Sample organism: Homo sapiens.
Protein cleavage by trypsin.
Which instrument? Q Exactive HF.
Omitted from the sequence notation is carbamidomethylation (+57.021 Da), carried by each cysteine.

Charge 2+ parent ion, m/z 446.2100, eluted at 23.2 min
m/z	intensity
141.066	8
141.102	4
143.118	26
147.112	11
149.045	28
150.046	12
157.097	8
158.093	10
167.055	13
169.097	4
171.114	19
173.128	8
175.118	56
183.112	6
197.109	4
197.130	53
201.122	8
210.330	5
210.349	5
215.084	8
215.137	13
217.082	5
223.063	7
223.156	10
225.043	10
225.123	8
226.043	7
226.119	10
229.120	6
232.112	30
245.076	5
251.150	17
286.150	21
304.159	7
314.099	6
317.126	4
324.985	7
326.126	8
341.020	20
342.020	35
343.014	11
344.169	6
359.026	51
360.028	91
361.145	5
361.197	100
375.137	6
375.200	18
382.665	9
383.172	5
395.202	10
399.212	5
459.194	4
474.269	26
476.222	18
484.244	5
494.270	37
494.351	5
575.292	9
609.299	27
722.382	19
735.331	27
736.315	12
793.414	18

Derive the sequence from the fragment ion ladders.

The precursor at m/z 446.2100 with charge 2+ has a neutral mass of 890.405 Da.

y series, reading in from the C-terminus, initial value water plus a proton (19.018):
y1 175.118: +156.100 = R
y2 361.197: +186.079 = W
y3 476.222: +115.025 = D
y4 575.292: +99.070 = V
Gap between the last y ion and the whole peptide (MH+): 316.12 = a gap (could be C(+57.02) + R, in either order)

b ions read from the N-terminal end; the starting point is a proton (1.007):
b 157.097: +156.090 = a gap (could be R, or G + V, in either order)
b 317.126: +160.029 = C(+57.02)

Result: [gap 156.090]CVDWR, incomplete where a mass is shown.

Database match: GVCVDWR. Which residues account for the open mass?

GV weighs 156.090, for the gap of 156.090.
Total: 890.407 Da calculated, 890.405 Da from the precursor.

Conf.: 99%
Peaks accounted for:
157.097	b2
158.093	y1-NH3
175.118	y1
317.126	b3
344.169	y2-NH3
361.197	y2
459.194	y3-NH3
476.222	y3
575.292	y4